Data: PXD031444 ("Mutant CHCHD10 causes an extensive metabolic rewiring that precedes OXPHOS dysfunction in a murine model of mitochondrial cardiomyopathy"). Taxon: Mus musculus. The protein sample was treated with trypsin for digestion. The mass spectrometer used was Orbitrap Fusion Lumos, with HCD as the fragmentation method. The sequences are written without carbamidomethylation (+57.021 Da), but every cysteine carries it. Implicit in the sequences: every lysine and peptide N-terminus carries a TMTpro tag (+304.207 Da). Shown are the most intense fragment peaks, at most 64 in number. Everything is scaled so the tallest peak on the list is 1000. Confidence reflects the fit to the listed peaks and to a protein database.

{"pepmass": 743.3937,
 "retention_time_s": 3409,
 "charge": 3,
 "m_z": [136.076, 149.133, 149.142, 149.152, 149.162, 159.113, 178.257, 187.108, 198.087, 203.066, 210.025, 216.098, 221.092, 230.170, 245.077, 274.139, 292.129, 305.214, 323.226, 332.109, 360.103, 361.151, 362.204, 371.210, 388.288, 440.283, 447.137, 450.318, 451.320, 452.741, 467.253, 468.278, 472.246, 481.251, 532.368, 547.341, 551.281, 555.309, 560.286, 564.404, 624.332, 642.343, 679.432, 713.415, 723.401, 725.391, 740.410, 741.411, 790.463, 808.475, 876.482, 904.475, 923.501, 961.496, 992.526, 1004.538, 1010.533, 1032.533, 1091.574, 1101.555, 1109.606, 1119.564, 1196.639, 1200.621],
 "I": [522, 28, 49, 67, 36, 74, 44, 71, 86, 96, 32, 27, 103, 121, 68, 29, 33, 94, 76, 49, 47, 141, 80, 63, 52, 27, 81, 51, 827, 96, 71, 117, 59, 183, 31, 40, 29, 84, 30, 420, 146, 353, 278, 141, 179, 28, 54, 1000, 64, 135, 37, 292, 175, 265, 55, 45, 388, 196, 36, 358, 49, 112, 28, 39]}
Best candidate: YSSVYGASVSDEDLK
Probability correct: 99%
Lower-ranked matches: none found
Modifications: only the fixed ones; Chemical formula: C86[13C]14H156N18[15N]4O34; Theoretical neutral mass: 2227.1505 Da; Backbone bonds with an ion: 14 of 14; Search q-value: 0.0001; Protein: MICOS complex subunit Mic19 (Chchd3, Q9CRB9); Organism: Mus musculus; Measured neutral mass: 2227.159 Da; Stretches of unproven order: none
Fragment annotation: 136.08: imm. Y, 159.11: internal-SV-CO, 187.11: internal-SV, 198.09: internal-GAS-H2O, 203.07: internal-SD, 216.10: internal-GAS, 221.09: internal-YG, 245.08: internal-DE, 274.14: internal-SSV, 292.13: internal-YGA, 305.21: tag ion, 332.11: internal-SDE, 360.10: internal-DED, 440.28: a1+, 447.14: internal-SDED, 451.32: y1+, 468.28: b1+, 555.31: b2+, 564.40: y2+, 624.33: b3-H2O+, 642.34: b3+, 679.43: y3+, 713.42: a4+, 723.40: b4-H2O+, 741.41: b4+, 790.46: y4-H2O+, 808.48: y4+, 876.48: a5+, 904.48: b5+, 923.50: y5+, 961.50: b6+, 992.53: y6-H2O+, 1004.54: a7+, 1010.53: y6+, 1032.53: b7+, 1091.57: a8+, 1101.56: b8-H2O+, 1109.61: y7+, 1119.56: b8+, 1196.64: y8+, 1200.62: b9-H2O+